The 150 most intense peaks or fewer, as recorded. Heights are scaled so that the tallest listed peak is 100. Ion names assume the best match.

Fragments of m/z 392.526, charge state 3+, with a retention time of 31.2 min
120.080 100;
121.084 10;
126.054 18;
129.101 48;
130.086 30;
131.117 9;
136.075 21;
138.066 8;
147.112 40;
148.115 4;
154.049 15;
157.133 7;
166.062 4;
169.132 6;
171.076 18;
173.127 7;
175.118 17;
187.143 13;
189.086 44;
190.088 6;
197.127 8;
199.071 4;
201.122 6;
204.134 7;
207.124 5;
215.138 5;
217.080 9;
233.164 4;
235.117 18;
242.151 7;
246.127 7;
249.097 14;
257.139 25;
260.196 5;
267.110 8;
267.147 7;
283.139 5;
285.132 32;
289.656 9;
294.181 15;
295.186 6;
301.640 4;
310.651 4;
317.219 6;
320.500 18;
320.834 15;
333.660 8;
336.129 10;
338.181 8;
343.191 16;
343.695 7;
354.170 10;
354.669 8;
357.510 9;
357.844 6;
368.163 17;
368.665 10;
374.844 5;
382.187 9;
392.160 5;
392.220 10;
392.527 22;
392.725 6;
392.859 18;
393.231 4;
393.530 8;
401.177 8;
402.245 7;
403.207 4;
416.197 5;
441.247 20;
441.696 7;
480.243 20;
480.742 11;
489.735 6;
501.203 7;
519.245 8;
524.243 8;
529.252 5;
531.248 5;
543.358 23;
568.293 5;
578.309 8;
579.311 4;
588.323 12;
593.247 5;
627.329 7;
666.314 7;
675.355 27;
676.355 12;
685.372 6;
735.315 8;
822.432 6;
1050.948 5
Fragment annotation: F immonium at 120.080; y1-H2O at 129.101; a2 at 189.086; y1 at 147.112; int HF at 285.132; y1-NH3 at 130.086; y5 at 675.355; int HF-CO at 257.139; y7^2 at 480.243; y3 at 441.247; y7^3 at 320.500; int PH at 235.117; b6^2 at 368.163; y2 at 294.181; y7^3 13C at 320.834; y5 13C at 676.355; y7^2 13C at 480.742; b3-H2O at 336.129; F immonium 13C at 121.084; b6^2 13C at 368.665; int HFP at 382.187; y4^2 at 289.656; b2 at 217.080; b6 at 735.315; y5^2 at 338.181; y4 at 578.309; int HFPH at 519.245; b4 at 501.203; b7^2 at 441.696; y6 at 822.432; a2 13C at 190.088; y2 13C at 295.186; int PH-CO at 207.124; int FPHF at 529.252; b2-H2O at 199.071; y6-NH3^2 at 403.207; y1 13C at 148.115; y4 13C at 579.311
Putative IDs:
  SEHFPHFFK [99%]
Molecular formula: C58H74N14O13
Theoretical neutral mass: 1174.5560 Da
Intensity explained: 57%
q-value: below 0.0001
From protein: Intron-binding protein aquarius (emb-4, Q9U1Q7)
Protein's organism: Caenorhabditis elegans
Neutral mass: 1174.556 Da
Order taken from the database: S1-E2

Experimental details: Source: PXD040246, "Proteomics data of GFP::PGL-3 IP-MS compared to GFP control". The sample under study is from Caenorhabditis elegans. Sample conditions: material: embryos; treatment: heat stress (26 °C); extract: GFP-Trap immunoprecipitation. Peptides were produced with trypsin as the protease. Measured on Orbitrap Exploris 480 (HCD).